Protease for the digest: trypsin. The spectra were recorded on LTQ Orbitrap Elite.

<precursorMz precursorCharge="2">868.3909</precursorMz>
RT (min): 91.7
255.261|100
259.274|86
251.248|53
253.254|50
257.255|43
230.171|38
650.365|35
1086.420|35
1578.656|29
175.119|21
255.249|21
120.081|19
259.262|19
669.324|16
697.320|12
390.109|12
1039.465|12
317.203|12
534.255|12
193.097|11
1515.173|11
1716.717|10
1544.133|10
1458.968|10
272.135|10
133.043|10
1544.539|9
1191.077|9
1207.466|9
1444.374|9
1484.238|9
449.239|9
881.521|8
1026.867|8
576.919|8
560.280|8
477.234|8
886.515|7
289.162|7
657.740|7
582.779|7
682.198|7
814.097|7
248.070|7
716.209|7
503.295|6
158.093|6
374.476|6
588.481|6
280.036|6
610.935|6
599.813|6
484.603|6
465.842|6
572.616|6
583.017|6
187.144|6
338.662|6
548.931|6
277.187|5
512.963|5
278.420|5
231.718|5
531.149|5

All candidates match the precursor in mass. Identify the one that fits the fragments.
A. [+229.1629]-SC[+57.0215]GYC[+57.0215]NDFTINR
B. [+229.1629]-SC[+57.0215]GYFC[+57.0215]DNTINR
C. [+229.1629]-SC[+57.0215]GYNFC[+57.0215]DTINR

Choose A, [+229.1629]-SC[+57.0215]GYC[+57.0215]NDFTINR. The b and y ion matches total 10 for A, 8 for B and 8 for C.

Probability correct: 0.99
Annotation: 175.119 y1, 289.162 y2, 503.295 y4, 650.365 y5, 1039.465 y8, 317.203 b1, 477.234 b2, 534.255 b3, 697.320 b4, 1086.420 b7, 158.093 y1-17, 272.135 y2-17, 449.239 a2, 669.324 a4, 390.109 internal C[+57.0215]ND, 120.081 imm(F), 133.043 imm(C(cam)), 230.171 tag ion